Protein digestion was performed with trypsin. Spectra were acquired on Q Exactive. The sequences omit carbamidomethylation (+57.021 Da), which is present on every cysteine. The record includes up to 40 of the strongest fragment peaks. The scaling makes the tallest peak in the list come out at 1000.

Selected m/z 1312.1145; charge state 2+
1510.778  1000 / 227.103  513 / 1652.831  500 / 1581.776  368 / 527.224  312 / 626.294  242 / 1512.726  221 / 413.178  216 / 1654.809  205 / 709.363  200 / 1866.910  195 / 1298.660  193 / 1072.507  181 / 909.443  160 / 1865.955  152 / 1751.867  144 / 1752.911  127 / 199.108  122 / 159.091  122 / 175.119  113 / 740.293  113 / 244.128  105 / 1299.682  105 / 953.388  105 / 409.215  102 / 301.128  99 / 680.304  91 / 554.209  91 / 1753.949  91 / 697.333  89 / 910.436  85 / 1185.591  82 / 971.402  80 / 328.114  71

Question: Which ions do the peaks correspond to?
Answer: y14 (1510.778), internal EP (227.103), y16 (1652.831), y15 (1581.776), internal PEWN (527.224), internal PEWNV (626.294), y7 (709.363), y12 (1298.660), y10 (1072.507), y9 (909.443), y18 (1865.955), y17 (1751.867), internal EP-CO (199.108), imm(W) (159.091), y1 (175.119), b6-H2O (740.293), internal TAA (244.128), b8-H2O (953.388), y3 (409.215), internal WN (301.128), b5-H2O (554.209), internal PEWNVA (697.333), y11 (1185.591), b8 (971.402), b3-H2O (328.114)

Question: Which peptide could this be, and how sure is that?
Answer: ESEPEWNVAAPDLLYAEGTAAYAR
Conf.: 99%